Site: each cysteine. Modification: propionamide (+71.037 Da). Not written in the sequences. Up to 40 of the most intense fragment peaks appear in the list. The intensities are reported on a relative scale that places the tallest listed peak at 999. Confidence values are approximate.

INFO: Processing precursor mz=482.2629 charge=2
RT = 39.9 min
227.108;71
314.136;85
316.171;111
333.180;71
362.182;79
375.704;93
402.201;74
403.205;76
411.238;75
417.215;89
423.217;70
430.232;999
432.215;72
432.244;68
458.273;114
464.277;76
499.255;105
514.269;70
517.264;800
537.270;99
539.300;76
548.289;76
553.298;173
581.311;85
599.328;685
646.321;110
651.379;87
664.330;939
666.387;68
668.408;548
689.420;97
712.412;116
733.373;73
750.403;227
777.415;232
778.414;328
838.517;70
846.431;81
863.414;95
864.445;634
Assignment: VSIFSPEGK
Probability correct: 0.99
Formula: C44H70N10O14 | Mass error: +4.1 ppm | Backbone bonds with an ion: 6 of 8 | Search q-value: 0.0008 | From protein: Tripartite motif-containing protein 3 (TRIM3, O75382) | Protein positions: 557-565 | Organism: Homo sapiens | Neutral mass: 962.511 Da | Stretches of unproven order: E7-K9
Fragment ions: SPE internal (314.136); y3 (333.180); y4 (430.232); y5-H2O (499.255); y5 (517.264); y6-H2O (646.321); y6 (664.330); y7 (777.415); y8-H2O (846.431); y8 (864.445)

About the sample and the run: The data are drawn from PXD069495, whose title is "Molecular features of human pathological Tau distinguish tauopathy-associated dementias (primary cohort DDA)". The biological source of the sample is Homo sapiens. Pathological Tau was isolated from post-mortem brains of people with different tauopathies (Alzheimer disease, familial AD, chronic traumatic encephalopathy, corticobasal degeneration, Pick's disease, progressive supranuclear palsy, dementia with Lewy bodies) and healthy controls to map disease-specific post-translational modifications. This subset holds data-dependent acquisition runs of sarkosyl-insoluble Tau fractions from Alzheimer disease and chronic traumatic encephalopathy cases. Experimental condition: material: cerebral cortex; clinical group: Alzheimer disease; extract: sarkosyl-insoluble fraction. Digestion of the proteins employed trypsin. The data come from timsTOF Pro.